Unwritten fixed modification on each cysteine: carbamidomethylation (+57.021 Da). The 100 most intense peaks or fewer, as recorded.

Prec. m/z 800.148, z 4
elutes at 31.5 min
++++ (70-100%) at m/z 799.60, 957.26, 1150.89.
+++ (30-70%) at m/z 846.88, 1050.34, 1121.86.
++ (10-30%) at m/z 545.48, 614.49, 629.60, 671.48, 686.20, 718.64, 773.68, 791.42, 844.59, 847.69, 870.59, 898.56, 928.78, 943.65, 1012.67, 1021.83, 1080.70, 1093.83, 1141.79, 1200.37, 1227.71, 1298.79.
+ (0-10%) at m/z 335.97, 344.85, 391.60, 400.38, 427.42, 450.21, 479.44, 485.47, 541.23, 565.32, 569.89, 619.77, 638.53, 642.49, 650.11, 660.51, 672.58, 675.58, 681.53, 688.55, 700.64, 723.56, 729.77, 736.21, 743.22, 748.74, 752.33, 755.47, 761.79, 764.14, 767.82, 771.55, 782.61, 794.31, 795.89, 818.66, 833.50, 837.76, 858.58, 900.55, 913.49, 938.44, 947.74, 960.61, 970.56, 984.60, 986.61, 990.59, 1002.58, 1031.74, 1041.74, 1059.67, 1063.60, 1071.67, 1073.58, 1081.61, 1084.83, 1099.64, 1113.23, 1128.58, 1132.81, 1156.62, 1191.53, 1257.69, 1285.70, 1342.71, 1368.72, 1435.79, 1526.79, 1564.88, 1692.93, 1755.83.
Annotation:
ion	m/z
b4	485.47
y4	545.48
b5 or y10²⁺	614.49
y5-H2O	642.49
y5	660.51
b6	671.48
b6 isotope	672.58
y19³⁺	700.64
y12²⁺	718.64
y20³⁺	729.77
y21³⁺	748.74
y6-H2O	755.47
y22³⁺	767.82
a7	771.55
y6 or b16-NH3²⁺	773.68
y14²⁺	818.66
y7	844.59
y15²⁺ or b25³⁺	846.88
a8	870.59
b8	898.56
y16²⁺	928.78
y8	943.65
y17²⁺	957.26
a10	984.60
b10	1012.67
y18²⁺	1021.83
y19²⁺	1050.34
b21²⁺	1059.67
a11	1071.67
y9	1080.70
y20²⁺	1093.83
b11	1099.64
y21²⁺	1121.86
y22-H2O²⁺	1141.79
y22²⁺	1150.89
b12	1156.62
y23²⁺	1200.37
y10	1227.71
a13	1257.69
b13	1285.70
y11	1298.79
b14	1342.71
y12	1435.79
y13	1564.88
y15	1692.93
Interpretation: LRTNEGQVGGSGEGYGAEHAFHVALDKLER
Chance of being right: 98%
Chemical formula: C137H213N43O46
Calculated monoisotopic mass: 3196.5650 Da
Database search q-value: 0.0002
Order not shown by the fragments: L1-N4, E5-G6, A24-L25, K27-R30

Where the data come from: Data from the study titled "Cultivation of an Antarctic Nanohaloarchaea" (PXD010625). Sample details: run type: fraction series; organism: Candidatus Nanohaloarchaeum antarcticus with Halorubrum lacusprofundi (enrichment co-culture); material: cells (whole cell protein extract); extract: SDS-PAGE gel slice, in-gel trypsin digest; fraction: gel slice below 52 kDa. Peptides were generated by digestion with trypsin. Instrument of acquisition: Orbitrap Fusion Lumos. Fragment masses are of low resolution, good to about 0.5 m/z.